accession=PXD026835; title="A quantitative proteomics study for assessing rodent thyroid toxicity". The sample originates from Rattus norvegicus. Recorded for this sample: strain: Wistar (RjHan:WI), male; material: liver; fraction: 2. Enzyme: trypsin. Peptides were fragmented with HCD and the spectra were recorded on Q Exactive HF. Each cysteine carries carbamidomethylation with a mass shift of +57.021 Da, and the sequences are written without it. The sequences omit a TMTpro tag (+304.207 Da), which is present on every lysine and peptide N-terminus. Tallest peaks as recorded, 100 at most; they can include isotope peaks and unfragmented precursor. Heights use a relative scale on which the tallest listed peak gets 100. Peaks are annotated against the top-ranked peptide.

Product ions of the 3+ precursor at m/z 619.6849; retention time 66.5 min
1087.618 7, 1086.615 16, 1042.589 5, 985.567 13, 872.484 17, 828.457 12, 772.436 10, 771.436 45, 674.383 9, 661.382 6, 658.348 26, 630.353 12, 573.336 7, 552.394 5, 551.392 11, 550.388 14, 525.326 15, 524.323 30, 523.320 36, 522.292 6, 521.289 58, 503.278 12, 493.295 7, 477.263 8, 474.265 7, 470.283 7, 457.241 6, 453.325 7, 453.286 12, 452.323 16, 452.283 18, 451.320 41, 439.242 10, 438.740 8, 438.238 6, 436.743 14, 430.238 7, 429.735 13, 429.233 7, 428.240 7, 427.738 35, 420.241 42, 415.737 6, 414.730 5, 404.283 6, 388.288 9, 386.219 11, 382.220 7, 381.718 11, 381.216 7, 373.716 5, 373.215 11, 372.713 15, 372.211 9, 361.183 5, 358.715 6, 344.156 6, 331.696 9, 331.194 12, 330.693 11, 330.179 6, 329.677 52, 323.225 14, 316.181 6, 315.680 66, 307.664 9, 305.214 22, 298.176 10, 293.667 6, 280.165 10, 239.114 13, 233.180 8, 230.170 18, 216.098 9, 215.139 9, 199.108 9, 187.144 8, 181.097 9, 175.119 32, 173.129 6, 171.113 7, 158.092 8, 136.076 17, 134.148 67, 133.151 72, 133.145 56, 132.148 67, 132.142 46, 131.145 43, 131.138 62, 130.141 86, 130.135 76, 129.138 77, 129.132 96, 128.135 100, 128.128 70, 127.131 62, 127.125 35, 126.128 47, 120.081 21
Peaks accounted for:
128.135,reporter ion
129.132,reporter ion
130.141,reporter ion
129.138,reporter ion
130.135,reporter ion
133.151,reporter ion
128.128,reporter ion
134.148,reporter ion
132.148,reporter ion
131.138,reporter ion
127.131,reporter ion
521.289,b2
133.145,reporter ion
329.677,b3^2+
126.128,reporter ion
132.142,reporter ion
771.436,b4
131.145,reporter ion
420.241,b1
427.738,b5-18^2+
127.125,reporter ion
175.119,y1
658.348,b3
305.214,cleaved tag
872.484,b5
1086.615,b7
436.743,b5^2+
239.114,internal-TH
985.567,b6
503.278,b2-18
630.353,a3
386.219,b4^2+
280.165,internal-PTV-18
298.176,internal-PTV
772.436,b4 M+1
199.108,internal-TP
215.139,internal-LT
181.097,y3^2+
674.383,y6
187.144,internal-LT-28
158.092,y1-17
474.265,y4
573.336,y5
428.240,b5-18^2+ M+1
171.113,internal-LG
1087.618,b7 M+1
330.179,b3^2+ M+1
457.241,y4-17
522.292,b2 M+1
344.156,y3-17
361.183,y3
Top candidate: DTHLTITPTVLGER
How sure: 0.99
Modified residues: only the fixed ones
Monoisotopic mass: 1856.0328 Da
Precursor mass error: +0.0 ppm
Explained intensity: 73%
Bond coverage: 12 of 13
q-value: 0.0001
Source protein: Sedoheptulokinase (Shpk, A6HGI8)
Location: 361-374
Observed mass: 1856.033 Da
Residues the ladder does not order: G12-E13